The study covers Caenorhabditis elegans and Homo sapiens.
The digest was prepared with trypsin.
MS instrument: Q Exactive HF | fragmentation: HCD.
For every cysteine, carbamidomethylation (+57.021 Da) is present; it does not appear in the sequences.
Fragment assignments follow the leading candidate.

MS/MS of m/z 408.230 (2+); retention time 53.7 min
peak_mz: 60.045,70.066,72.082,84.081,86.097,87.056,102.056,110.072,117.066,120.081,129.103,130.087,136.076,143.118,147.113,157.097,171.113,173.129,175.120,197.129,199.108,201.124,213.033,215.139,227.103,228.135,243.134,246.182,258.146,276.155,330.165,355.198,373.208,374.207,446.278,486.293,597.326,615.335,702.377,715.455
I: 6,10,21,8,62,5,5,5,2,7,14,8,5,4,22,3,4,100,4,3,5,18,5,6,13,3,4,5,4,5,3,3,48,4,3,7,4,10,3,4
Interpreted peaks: [(147.113, "y1"), (276.155, "y2"), (373.208, "y3"), (486.293, "y4"), (615.335, "y5"), (201.124, "b2"), (330.165, "b3"), (129.103, "y1-H2O"), (130.087, "y1-NH3"), (258.146, "y2-H2O"), (355.198, "y3-H2O"), (597.326, "y5-H2O"), (60.045, "a1"), (173.129, "a2"), (199.108, "int. PE-CO"), (215.139, "int. LE-CO"), (227.103, "int. PE"), (243.134, "int. LE"), (70.066, "imm(P)"), (84.081, "imm(K-NH3)"), (86.097, "imm(L/I)"), (102.056, "imm(E)")]
Top hit: SLELPEK
Posterior probability: 98%
Other candidates: none
Mods: none; Monoisotopic mass: 814.4436 Da; Explained intensity: 81%; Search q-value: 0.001; Residues whose order the peaks leave open: S1-L2